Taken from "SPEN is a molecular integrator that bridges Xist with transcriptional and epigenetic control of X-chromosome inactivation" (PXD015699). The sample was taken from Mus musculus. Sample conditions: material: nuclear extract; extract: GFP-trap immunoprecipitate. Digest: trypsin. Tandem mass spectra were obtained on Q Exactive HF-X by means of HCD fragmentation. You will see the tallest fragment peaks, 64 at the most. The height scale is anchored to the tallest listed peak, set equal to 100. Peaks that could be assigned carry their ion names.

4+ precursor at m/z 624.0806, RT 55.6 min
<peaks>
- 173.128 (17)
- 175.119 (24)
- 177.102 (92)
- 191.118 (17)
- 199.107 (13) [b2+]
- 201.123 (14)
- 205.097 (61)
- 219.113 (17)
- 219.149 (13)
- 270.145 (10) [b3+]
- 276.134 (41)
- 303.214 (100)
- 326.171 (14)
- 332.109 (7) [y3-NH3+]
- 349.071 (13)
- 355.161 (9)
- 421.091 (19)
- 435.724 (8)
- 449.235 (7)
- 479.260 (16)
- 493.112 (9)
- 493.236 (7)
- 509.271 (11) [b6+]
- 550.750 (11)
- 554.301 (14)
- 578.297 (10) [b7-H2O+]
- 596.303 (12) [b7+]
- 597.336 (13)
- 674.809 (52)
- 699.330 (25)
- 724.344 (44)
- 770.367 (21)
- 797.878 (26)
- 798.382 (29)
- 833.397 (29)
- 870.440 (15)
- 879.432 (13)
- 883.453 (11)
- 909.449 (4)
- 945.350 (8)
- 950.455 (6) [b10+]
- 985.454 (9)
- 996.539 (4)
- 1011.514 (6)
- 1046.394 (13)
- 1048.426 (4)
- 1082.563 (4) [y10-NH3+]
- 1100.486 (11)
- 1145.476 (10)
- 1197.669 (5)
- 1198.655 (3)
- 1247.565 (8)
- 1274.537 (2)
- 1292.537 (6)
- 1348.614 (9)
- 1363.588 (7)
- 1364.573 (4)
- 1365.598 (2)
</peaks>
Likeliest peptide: TPAPAASPEQLPPHKTPTLPLDQS (0.90)
Modified residues: none; Error: +0.9 ppm; Explained intensity: 8%; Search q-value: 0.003; Protein's organism: Mus musculus; Neutral mass: 2492.293 Da